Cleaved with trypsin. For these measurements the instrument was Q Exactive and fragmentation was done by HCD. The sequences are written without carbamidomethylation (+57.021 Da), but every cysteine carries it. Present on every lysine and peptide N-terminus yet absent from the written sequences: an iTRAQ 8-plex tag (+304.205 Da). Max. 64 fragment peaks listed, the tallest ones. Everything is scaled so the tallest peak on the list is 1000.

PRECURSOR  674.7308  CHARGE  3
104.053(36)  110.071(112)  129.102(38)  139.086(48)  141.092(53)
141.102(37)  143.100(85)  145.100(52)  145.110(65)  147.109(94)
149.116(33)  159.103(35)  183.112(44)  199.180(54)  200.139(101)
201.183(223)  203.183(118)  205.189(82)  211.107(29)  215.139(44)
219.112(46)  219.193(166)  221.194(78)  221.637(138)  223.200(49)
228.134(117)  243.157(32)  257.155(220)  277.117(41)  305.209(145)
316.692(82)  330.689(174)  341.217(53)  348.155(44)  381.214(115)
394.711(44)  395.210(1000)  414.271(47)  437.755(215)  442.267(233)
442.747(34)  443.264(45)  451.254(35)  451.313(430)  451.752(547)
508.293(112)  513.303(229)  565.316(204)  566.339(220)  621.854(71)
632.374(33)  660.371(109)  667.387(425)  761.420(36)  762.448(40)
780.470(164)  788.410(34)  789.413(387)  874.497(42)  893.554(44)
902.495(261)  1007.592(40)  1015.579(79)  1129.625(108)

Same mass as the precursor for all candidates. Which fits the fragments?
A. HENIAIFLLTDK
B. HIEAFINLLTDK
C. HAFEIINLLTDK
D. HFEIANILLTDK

HAFEIINLLTDK, choice C. How many b and y ions does each candidate match? 10 for A, 15 for B, 21 for C and 12 for D.

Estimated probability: 99%
Ion assignments:
  110.071 immonium H
  200.139 internal IN-CO
  215.139 internal LT
  219.112 internal AF
  221.637 b1^2+
  228.134 internal IN
  257.155 b2^2+
  277.117 internal FE
  305.209 intact tag
  330.689 b3^2+
  341.217 internal IIN
  348.155 internal AFE
  395.210 b4^2+
  414.271 a1
  442.267 b1
  442.747 b5-H2O^2+
  451.313 y1
  451.752 b5^2+
  508.293 b6^2+
  513.303 b2
  565.316 b7^2+
  566.339 y2
  621.854 b8^2+
  632.374 a3
  660.371 b3
  667.387 y3
  761.420 a4
  780.470 y4
  789.413 b4
  874.497 a5
  893.554 y5
  902.495 b5
  1007.592 y6
  1015.579 b6
  1129.625 b7